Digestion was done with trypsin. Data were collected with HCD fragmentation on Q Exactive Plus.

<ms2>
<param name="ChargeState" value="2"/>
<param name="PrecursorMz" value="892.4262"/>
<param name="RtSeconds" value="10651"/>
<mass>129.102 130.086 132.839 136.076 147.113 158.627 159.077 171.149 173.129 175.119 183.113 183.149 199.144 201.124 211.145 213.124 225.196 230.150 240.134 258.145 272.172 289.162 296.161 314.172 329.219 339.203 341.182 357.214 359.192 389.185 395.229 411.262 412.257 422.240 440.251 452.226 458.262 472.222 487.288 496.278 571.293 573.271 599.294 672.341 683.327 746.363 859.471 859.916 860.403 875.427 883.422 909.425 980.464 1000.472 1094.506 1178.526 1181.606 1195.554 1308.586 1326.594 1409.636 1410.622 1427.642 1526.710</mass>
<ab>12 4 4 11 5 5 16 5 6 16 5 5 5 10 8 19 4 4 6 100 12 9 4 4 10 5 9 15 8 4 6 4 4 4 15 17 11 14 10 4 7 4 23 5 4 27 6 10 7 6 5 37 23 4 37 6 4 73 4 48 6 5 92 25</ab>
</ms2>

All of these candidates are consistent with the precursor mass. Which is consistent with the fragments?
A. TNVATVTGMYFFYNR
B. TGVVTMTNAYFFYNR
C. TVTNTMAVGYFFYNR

Selected: B, TGVVTMTNAYFFYNR. Compare the matched b and y ions: 7 for A, 17 for B and 8 for C.

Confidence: 0.99
Explained peaks: y1 175.12, y2 289.16, y3 452.23, y4 599.29, y5 746.36, y6 909.43, y7 980.46, y8 1094.51, y9 1195.55, y10 1326.59, y11 1427.64, y12 1526.71, b2 159.08, b3 258.15, b4 357.21, b5 458.26, b9 875.43, y9-NH3 1178.53, y10-H2O 1308.59, y11-H2O 1409.64, y11-NH3 1410.62, b3-H2O 240.13, b4-H2O 339.20, b5-H2O 440.25, b6-H2O 571.29, b7-H2O 672.34, a3 230.15, a4 329.22, p-H2O++ 883.42, int VV-CO 171.15, int VT-CO 173.13, int VT-H2O 183.11, int VV 199.14, int VT 201.12, immonium Y 136.08